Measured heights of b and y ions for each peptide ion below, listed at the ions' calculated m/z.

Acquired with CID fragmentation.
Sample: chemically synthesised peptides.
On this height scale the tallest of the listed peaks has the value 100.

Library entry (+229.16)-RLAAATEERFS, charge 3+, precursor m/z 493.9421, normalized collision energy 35
<193.639, 6.0> "b1(2+)"
<253.118, 5.0> "y2"
<285.700, 7.0> "b3(2+)"
<321.218, 5.0> "b4(2+)"
<334.156, 1.0> "y5(2+)"
<356.737, 7.0> "b5(2+)"
<384.680, 6.0> "y6(2+)"
<386.271, 3.0> "b1"
<407.261, 13.0> "b6(2+)"
<409.219, 16.0> "y3"
<420.198, 2.0> "y7(2+)"
<455.717, 4.0> "y8(2+)"
<471.782, 100.0> "b7(2+)"
<536.303, 40.0> "b8(2+)"
<538.262, 50.0> "y4"
<547.777, 2.0> "y10(2+)"
<570.393, 2.0> "b3"
<614.354, 2.0> "b9(2+)"
<641.430, 4.0> "b4"
<667.305, 16.0> "y5"
<712.467, 4.0> "b5"
<768.352, 16.0> "y6"
<813.514, 1.0> "b6"
<839.389, 8.0> "y7"
<910.427, 4.0> "y8"
<942.557, 1.0> "b7"
<981.464, 2.0> "y9"
<1094.548, 1.0> "y10"

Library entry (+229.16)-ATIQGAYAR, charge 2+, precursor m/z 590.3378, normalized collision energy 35
<175.119, 14.0> "y1"
<246.156, 4.0> "y2"
<301.207, 28.0> "b1"
<402.255, 24.0> "b2"
<409.219, 5.0> "y3"
<480.257, 8.0> "y4"
<515.339, 30.0> "b3"
<537.278, 22.0> "y5"
<643.398, 25.0> "b4"
<665.337, 30.0> "y6"
<700.419, 34.0> "b5"
<771.456, 100.0> "b6"
<778.421, 34.0> "y7"
<879.468, 80.0> "y8"
<934.520, 54.0> "b7"
<1005.557, 46.0> "b8"

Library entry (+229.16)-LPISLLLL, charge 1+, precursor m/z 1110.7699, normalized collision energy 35
<343.254, 11.0> "b1"
<440.307, 2.0> "b2"
<553.391, 13.0> "b3"
<640.423, 25.0> "b4"
<753.507, 60.0> "b5"
<768.523, 20.0> "y7"
<866.591, 100.0> "b6"
<979.675, 99.0> "b7"

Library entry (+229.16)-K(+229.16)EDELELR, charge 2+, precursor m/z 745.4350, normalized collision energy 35
<288.203, 33.0> "y2"
<417.246, 4.0> "y3"
<480.774, 7.0> "b4(2+)"
<530.330, 25.0> "y4"
<537.316, 6.0> "b5(2+)"
<587.428, 12.0> "b1"
<601.837, 31.0> "b6(2+)"
<658.379, 25.0> "b7(2+)"
<659.372, 88.0> "y5"
<716.471, 16.0> "b2"
<774.399, 14.0> "y6"
<831.498, 100.0> "b3"
<903.442, 6.0> "y7"
<960.540, 18.0> "b4"
<1073.624, 7.0> "b5"
<1202.667, 51.0> "b6"
<1315.751, 15.0> "b7"

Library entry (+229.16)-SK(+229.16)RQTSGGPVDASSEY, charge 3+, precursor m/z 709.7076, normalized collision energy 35
<311.124, 1.3> "y2"
<398.156, 2.6> "y3"
<485.188, 1.3> "y4"
<556.225, 2.6> "y5"
<573.853, 2.6> "b6(2+)"
<602.364, 5.3> "b7(2+)"
<630.875, 14.5> "b8(2+)"
<671.252, 3.9> "y6"
<674.460, 1.3> "b2"
<679.401, 5.3> "b9(2+)"
<728.935, 31.6> "b10(2+)"
<786.449, 100.0> "b11(2+)"
<821.967, 55.3> "b12(2+)"
<865.484, 56.6> "b13(2+)"
<867.373, 1.3> "y8"
<909.000, 38.2> "b14(2+)"
<973.521, 68.4> "b15(2+)"

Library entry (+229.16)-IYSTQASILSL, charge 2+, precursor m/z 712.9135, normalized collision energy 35
<332.218, 27.3> "y3"
<343.254, 9.1> "b1"
<445.302, 4.5> "y4"
<506.318, 4.5> "b2"
<532.334, 9.1> "y5"
<593.350, 9.1> "b3"
<694.397, 100.0> "b4"
<822.456, 13.6> "b5"
<893.493, 18.2> "b6"
<980.525, 22.7> "b7"
<1082.573, 9.1> "y10"
<1093.609, 77.3> "b8"
<1206.693, 13.6> "b9"

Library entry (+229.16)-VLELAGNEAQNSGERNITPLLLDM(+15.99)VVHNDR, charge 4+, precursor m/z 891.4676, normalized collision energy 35
<329.239, 2.7> "b1"
<404.189, 9.5> "y3"
<442.323, 2.7> "b2"
<443.714, 6.8> "y7(2+)"
<501.227, 2.7> "y8(2+)"
<541.248, 29.7> "y4"
<557.769, 5.4> "y9(2+)"
<571.365, 10.8> "b3"
<614.311, 2.7> "y10(2+)"
<640.316, 27.0> "y5"
<641.347, 10.8> "y16(3+)"
<670.853, 1.4> "y11(2+)"
<684.449, 13.5> "b4"
<719.380, 10.8> "y12(2+)"
<732.379, 1.4> "y19(3+)"
<739.385, 12.2> "y6"
<755.486, 13.5> "b5"
<769.903, 6.8> "y13(2+)"
<812.508, 5.4> "b6"
<826.445, 2.7> "y14(2+)"
<836.759, 5.4> "y22(3+)"
<879.773, 5.4> "y23(3+)"
<883.467, 1.4> "y15(2+)"
<899.468, 4.1> "b15(2+)"
<926.551, 5.4> "b7"
<936.795, 5.4> "y25(3+)"
<956.490, 16.2> "b16(2+)"
<960.474, 4.1> "y26(3+)"
<961.517, 1.4> "y16(2+)"
<998.168, 6.8> "y27(3+)"
<1001.447, 16.2> "y8"
<1013.032, 20.3> "b17(2+)"
<1026.039, 2.7> "y17(2+)"
<1041.182, 4.1> "y28(3+)"
<1054.549, 35.1> "y18(2+)"
<1055.593, 18.9> "b8"
<1063.556, 100.0> "b18(2+)"
<1078.877, 4.1> "y29(3+)"
<1091.908, 9.5> "b28(3+)"
<1098.066, 2.7> "y19(2+)"
<1112.082, 4.1> "b19(2+)"
<1114.531, 14.9> "y9"
<1126.631, 5.4> "b9"
<1130.250, 51.4> "b29(3+)"
<1155.087, 6.8> "y20(2+)"
<1168.624, 47.3> "b20(2+)"
<1219.116, 2.7> "y21(2+)"
<1225.166, 32.4> "b21(2+)"
<1227.615, 4.1> "y10"
<1254.689, 5.4> "b10"
<1281.708, 12.2> "b22(2+)"
<1339.222, 21.6> "b23(2+)"
<1340.699, 6.8> "y11"
<1404.688, 2.7> "y25(2+)"
<1412.739, 2.7> "b24(2+)"
<1437.752, 6.8> "y12"
<1440.207, 2.7> "y26(2+)"
<1462.273, 1.4> "b25(2+)"
<1511.808, 6.8> "b26(2+)"
<1512.786, 1.4> "b13"
<1538.800, 1.4> "y13"
<1641.828, 2.7> "b14"

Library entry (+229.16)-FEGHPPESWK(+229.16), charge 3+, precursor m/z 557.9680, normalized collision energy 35
<350.684, 4.0> "b4(2+)"
<376.276, 3.0> "y1"
<377.239, 1.0> "b1"
<399.211, 1.0> "b5(2+)"
<438.245, 5.0> "y5(2+)"
<486.771, 100.0> "y6(2+)"
<506.281, 4.0> "b2"
<512.258, 5.0> "b7(2+)"
<562.355, 1.0> "y2"
<563.303, 3.0> "b3"
<583.811, 3.0> "y8(2+)"
<649.387, 5.0> "y3"
<700.362, 37.0> "b4"
<778.430, 2.0> "y4"
<875.482, 5.0> "y5"
<972.535, 1.0> "y6"

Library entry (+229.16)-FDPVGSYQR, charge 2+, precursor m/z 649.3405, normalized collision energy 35
<377.239, 5.0> "b1"
<492.266, 82.0> "b2"
<589.318, 1.0> "b3"
<610.294, 3.0> "y5"
<688.387, 4.0> "b4"
<745.408, 3.0> "b5"
<806.416, 100.0> "y7"
<832.440, 4.0> "b6"
<921.442, 5.0> "y8"
<995.504, 2.0> "b7"
<1123.562, 4.0> "b8"

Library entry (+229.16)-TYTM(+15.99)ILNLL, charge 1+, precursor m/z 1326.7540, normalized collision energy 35
<494.281, 2.0> "b2"
<595.329, 6.0> "b3"
<742.364, 10.0> "b4"
<855.448, 16.0> "b5"
<968.532, 25.0> "b6"
<1082.575, 43.0> "b7"
<1195.659, 100.0> "b8"